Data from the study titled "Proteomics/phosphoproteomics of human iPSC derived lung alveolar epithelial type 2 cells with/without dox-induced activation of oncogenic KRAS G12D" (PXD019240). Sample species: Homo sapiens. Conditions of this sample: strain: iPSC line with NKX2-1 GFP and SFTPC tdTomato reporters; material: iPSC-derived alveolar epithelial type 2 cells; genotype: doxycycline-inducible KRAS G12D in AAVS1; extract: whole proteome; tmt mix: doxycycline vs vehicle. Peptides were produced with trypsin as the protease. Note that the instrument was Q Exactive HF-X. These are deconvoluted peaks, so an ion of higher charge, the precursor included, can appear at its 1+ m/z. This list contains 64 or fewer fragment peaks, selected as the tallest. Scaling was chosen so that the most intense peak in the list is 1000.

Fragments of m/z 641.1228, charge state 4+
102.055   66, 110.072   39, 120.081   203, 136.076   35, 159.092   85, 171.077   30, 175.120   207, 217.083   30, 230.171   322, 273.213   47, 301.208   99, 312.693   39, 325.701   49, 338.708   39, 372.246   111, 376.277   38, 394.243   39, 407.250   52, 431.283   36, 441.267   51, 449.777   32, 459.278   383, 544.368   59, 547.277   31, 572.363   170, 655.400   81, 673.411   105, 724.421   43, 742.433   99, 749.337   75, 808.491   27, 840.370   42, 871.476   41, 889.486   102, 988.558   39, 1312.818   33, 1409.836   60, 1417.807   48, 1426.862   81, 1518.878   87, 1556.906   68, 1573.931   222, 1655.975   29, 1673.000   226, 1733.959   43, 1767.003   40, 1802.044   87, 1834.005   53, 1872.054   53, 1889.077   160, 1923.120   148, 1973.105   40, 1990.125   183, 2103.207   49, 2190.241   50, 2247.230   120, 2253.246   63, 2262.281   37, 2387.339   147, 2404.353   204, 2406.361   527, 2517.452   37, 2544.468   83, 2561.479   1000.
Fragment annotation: y1 +R at 175.120 | y4 +FK(+229.16)E at 808.491 | y6 +K(+229.16)F at 1312.818 | y7 +N at 1426.862 | y8 +F at 1573.931 | y9 +V at 1673.000 | y10 +E at 1802.044 | y11 +S at 1889.077 | y12 +T at 1990.125 | y13 +I at 2103.207 | y14 +S at 2190.241 | b1 +(+229.16)-A at 301.208 | b2 +A at 372.246 | b3 +S at 459.278 | b4 +I at 572.363 | b5 +T at 673.411 | b7 +SE at 889.486 | b8 +V at 988.558 | y7-17 at 1409.836 | y8-17 at 1556.906 | y9-17 at 1655.975 | y11-17 at 1872.054 | y12-17 at 1973.105 | b3-18 at 441.267 | b5-18 at 655.400 | b6-18 at 742.433 | b7-18 at 871.476 | a1 at 273.213 | a3 at 431.283 | a4 at 544.368 | p at 2561.479 | internal SE at 217.083 | immonium E at 102.055 | immonium F at 120.081 | cleaved tag at 230.171
Assignment: (+229.16)-AASITSEVFNK(+229.16)FFK(+229.16)ER [99%]
Mods: a TMT 6/10/11-plex tag on the N-terminus, a TMT 6/10/11-plex tag on K11 and a TMT 6/10/11-plex tag on K14
Formula: C110[13C]12H192N25[15N]3O31
Calculated mass: 2560.4622 Da
Precursor mass error: -0.0 ppm
Share of listed intensity explained: 67%
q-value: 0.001
Source protein: FACT complex subunit SPT16 (SUPT16H, Q9Y5B9)
Protein positions: 186-201
Organism: Homo sapiens